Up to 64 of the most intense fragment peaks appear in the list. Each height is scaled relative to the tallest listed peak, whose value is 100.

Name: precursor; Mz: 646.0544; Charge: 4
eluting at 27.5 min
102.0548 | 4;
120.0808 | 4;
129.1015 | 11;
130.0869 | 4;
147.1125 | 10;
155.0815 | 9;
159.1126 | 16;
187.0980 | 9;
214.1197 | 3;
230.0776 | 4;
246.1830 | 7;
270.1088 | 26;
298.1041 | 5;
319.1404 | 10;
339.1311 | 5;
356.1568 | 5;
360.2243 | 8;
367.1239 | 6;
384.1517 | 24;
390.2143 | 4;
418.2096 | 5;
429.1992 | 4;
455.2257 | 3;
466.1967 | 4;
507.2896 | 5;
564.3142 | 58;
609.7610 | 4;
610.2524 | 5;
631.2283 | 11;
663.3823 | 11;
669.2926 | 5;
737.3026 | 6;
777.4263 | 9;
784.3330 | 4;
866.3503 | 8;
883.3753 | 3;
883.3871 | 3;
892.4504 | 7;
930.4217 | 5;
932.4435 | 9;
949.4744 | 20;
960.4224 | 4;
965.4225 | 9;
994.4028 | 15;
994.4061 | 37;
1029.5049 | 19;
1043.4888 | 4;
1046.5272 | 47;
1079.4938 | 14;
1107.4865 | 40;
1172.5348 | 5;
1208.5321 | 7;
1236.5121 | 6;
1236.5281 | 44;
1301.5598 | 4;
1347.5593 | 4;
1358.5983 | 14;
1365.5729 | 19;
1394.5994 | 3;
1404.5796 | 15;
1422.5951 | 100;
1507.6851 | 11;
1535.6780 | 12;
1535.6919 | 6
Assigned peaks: [(147.1125, "y1"), (246.1830, "y2"), (360.2243, "y3"), (507.2896, "y4"), (564.3142, "y5"), (663.3823, "y6"), (777.4263, "y7"), (892.4504, "y8"), (949.4744, "y9"), (1046.5272, "y10"), (737.3026, "b6"), (866.3503, "b7"), (994.4061, "b8"), (1107.4865, "b9"), (1236.5281, "b10"), (1365.5729, "b11"), (1422.5951, "b12"), (1535.6780, "b13"), (129.1015, "y1-18"), (130.0869, "y1-17"), (932.4435, "y9-17"), (1029.5049, "y10-17"), (1043.4888, "b9-64"), (1172.5348, "b10-64"), (609.7610, "b10-18^2+"), (610.2524, "b10-17^2+"), (1347.5593, "b11-18"), (1358.5983, "b12-64"), (1404.5796, "b12-18"), (159.1126, "a2"), (1079.4938, "a9"), (1208.5321, "a10"), (1394.5994, "a12"), (1507.6851, "a13"), (155.0815, "internal-PG"), (214.1197, "internal-NV"), (230.0776, "internal-DN"), (270.1088, "internal-PGD"), (319.1404, "internal-GFN"), (384.1517, "internal-PGDN"), (418.2096, "internal-NVGF"), (429.1992, "internal-LEEG"), (102.0548, "imm. E"), (120.0808, "imm. F")]
Call: SVEM(ox)HHEQLEEGLPGDNVGFNVK
Reliability: secure, 99%
Precursor error: -1.2 ppm
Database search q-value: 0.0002
Order taken from the database: S1-H6

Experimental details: Digestion was done with trypsin.